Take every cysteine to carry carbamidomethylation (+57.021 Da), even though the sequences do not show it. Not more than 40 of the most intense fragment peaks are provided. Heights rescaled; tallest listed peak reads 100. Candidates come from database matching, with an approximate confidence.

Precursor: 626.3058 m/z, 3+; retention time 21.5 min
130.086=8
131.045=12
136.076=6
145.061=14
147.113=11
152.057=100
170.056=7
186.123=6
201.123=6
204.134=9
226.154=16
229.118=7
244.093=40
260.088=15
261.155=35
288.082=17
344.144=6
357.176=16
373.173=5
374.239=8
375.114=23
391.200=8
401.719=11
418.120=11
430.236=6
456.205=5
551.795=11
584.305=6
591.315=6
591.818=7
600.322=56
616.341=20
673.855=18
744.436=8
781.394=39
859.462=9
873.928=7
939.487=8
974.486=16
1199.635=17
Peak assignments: 147.113 is y1 +K, 204.134 is y2 +G, 261.155 is y3 +G, 374.239 is y4 +I, 616.341 is y7 +GNA, 744.436 is y8 +K, 859.462 is y9 +D, 430.236 is y9^2+, 974.486 is y10 +D, 551.795 is y11^2+ +K, 1199.635 is y12 +P, 600.322 is y12^2+, 673.855 is y13^2+ +F, 873.928 is y17^2+, 131.045 is b1 +(+43.01)-S, 418.120 is b4 +GDD, 130.086 is y1-NH3, 186.123 is y2-H2O, 591.315 is y12-H2O^2+, 170.056 is b2-H2O, 201.123 is DL-CO internal, 226.154 is PK internal, 229.118 is DL internal, 288.082 is GDD internal, 344.144 is DDL internal, 456.205 is PKDD internal, 584.305 is PKDDK internal, 591.818 is y12-H2O^2+ isotope
Putative peptide: (+43.01)-SGDDLFPKDDKGNAIGGK [almost certain, 99%]
Modified residues: carbamylation on the N-terminus; Theoretical neutral mass: 1875.8963 Da; Precursor mass error: -0.4 ppm; Intensity explained: 55%; Cleavages seen: 13 of 17; Protein: Aldo-keto reductase family 1 member B10 (AKR1B10, O60218); Species: Homo sapiens; Precursor neutral mass: 1875.896 Da

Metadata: The sample was taken from Homo sapiens. Sample conditions: material: lung tissue; clinical group: lung squamous cell carcinoma tumor; method: label-free LC-MS/MS, Q Exactive, basic reversed-phase fractionation; fraction: bRPLC fraction 05. Digested with trypsin. Spectra were acquired by HCD fragmentation.